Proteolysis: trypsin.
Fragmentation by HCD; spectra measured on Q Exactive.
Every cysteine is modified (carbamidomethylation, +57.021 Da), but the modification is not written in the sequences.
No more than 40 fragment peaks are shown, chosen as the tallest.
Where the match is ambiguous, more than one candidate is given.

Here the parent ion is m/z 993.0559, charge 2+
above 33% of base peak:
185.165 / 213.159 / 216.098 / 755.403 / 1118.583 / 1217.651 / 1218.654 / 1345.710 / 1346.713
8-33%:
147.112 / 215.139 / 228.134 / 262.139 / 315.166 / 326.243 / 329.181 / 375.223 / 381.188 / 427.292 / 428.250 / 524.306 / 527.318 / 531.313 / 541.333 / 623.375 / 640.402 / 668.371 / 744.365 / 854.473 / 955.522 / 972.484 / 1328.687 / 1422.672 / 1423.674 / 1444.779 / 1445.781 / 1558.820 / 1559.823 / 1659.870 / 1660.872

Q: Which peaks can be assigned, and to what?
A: 147.112 is y1 +K | 262.139 is y2 +D | 375.223 is y3 +I | 531.313 is y5 +GV | 668.371 is y6 +H | 755.403 is y7 +S | 854.473 is y8 +V | 955.522 is y9 +T | 1118.583 is y10 +Y | 1217.651 is y11 +V | 1345.710 is y12 +Q | 1444.779 is y13 +V | 1558.820 is y14 +N | 1659.870 is y15 +T | 213.159 is b2 +VL | 326.243 is b3 +I | 427.292 is b4 +T | 541.333 is b5 +N | 640.402 is b6 +V | 1328.687 is y12-NH3 | 524.306 is b5-NH3 | 623.375 is b6-NH3 | 185.165 is a2 | 215.139 is IT internal | 216.098 is TN internal | 228.134 is VQ internal | 315.166 is TNV internal | 329.181 is ITN internal | 381.188 is VSHG internal | 428.250 is ITNV internal | 1218.654 is y11+i | 1346.713 is y12+i | 1445.781 is y13+i | 1559.823 is y14+i | 1660.872 is y15+i

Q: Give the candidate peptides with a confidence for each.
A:
1) VLITNVQVYTVSHGVIDK (very strong, 99%)